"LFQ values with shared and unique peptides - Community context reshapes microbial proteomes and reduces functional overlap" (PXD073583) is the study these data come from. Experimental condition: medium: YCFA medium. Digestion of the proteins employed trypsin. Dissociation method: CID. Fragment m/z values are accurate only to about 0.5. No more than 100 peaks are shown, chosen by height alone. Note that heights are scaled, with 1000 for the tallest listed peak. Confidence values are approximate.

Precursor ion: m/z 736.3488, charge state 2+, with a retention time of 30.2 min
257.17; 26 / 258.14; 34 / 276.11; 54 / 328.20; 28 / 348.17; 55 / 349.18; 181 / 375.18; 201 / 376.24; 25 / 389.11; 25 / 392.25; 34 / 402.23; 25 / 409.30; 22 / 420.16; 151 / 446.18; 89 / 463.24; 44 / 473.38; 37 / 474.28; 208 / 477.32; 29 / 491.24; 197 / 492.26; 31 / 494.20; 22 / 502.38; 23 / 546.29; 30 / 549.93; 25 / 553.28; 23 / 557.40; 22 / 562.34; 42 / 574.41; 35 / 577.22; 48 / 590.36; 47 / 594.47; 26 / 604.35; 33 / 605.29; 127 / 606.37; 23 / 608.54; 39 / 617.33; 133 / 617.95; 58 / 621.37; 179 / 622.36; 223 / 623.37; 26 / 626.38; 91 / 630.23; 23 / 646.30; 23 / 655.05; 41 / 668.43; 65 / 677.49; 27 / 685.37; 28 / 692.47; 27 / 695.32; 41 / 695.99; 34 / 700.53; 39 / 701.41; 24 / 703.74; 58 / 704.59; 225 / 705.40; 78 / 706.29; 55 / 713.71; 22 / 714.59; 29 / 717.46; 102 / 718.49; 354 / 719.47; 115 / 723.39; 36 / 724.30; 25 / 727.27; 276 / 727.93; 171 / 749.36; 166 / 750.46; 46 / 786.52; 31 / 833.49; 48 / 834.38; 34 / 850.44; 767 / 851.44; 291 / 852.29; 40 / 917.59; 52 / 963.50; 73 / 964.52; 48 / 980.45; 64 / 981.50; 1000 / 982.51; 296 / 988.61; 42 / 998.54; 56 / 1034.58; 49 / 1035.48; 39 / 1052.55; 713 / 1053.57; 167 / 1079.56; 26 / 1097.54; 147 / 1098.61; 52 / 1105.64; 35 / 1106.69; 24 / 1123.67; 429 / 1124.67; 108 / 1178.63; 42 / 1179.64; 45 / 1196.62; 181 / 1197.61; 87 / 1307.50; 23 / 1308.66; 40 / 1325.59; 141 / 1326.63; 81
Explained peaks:
* 276.11 = y2 +EK
* 474.28 = y4 +VV
* 621.37 = y5 +M[Oxidation]
* 749.36 = y6 +Q
* 850.44 = y7 +T
* 981.50 = y8 +M
* 1052.55 = y9 +A
* 1123.67 = y10 +A
* 562.34 = y10(2+)
* 626.38 = y11(2+) +Q
* 349.18 = b3 +YGQ
* 420.16 = b4 +A
* 491.24 = b5 +A
* 622.36 = b6 +M
* 723.39 = b7 +T
* 851.44 = b8 +Q
* 998.54 = b9 +M[Oxidation]
* 1097.54 = b10 +V
* 1196.62 = b11 +V
* 1325.59 = b12 +E
* 258.14 = y2-H2O
* 963.50 = y8-H2O
* 1034.58 = y9-H2O
* 1105.64 = y10-H2O
* 617.33 = y11-H2O(2+)
* 402.23 = b4-H2O
* 605.29 = b6-NH3
* 980.45 = b9-H2O
* 1079.56 = b10-H2O
* 1178.63 = b11-H2O
* 1179.64 = b11-NH3
* 392.25 = a4
* 463.24 = a5
* 695.32 = a7
* 375.18 = y3 or y6(2+)
* 727.27 = precursor-H2O(2+)
* 492.26 = b5 iso1
* 606.37 = b6-NH3 iso1
* 623.37 = b6 iso1
* 750.46 = y6 iso1
* 852.29 = b8 iso1
* 982.51 = y8 iso1
* 1053.57 = y9 iso1
* 1098.61 = b10 iso1
* 1106.69 = y10-H2O iso1
* 1124.67 = y10 iso1
* 1197.61 = b11 iso1
* 1326.63 = b12 iso1
Top hit: YGQAAMTQM[Oxidation]VVEK 99%
Modifications: oxidation on M9 | Theoretical neutral mass: 1470.6847 Da | Precursor mass error: -1.1 ppm | Intensity explained: 74% | Bond coverage: 11 of 12 | Taxon: Butyrivibrio fibrisolvens | Precursor neutral mass: 1470.683 Da | Order taken from the database: Y1-G2